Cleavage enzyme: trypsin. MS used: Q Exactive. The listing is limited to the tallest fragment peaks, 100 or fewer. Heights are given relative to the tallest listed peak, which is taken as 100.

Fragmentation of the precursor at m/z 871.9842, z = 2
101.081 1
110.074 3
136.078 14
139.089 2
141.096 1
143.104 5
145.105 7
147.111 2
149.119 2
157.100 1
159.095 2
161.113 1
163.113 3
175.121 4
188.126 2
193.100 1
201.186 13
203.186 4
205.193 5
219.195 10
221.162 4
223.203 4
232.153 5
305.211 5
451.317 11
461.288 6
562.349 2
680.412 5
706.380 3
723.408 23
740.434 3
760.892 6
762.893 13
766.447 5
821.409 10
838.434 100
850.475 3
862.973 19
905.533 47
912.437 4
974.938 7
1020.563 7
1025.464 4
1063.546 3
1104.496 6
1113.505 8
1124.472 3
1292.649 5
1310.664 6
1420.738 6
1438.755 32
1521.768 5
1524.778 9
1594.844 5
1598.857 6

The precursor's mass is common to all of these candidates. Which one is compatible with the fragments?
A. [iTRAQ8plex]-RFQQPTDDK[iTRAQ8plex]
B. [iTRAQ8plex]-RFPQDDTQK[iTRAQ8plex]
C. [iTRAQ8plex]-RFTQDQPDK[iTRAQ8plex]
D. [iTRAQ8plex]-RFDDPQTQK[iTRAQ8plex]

D, [iTRAQ8plex]-RFDDPQTQK[iTRAQ8plex]. In terms of matched b and y ions, the counts are 2 for A, 4 for B, 2 for C and 7 for D.

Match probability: 95%
Assignments: y1 = 451.317, y5 = 905.533, y6 = 1020.563, b3 = 723.408, b4 = 838.434, b6 = 1063.546, b8 = 1292.649, y2-NH3 = 562.349, b3-NH3 = 706.380, b4-NH3 = 821.409, parent-H2O^2+ = 862.973, cleaved tag = 305.211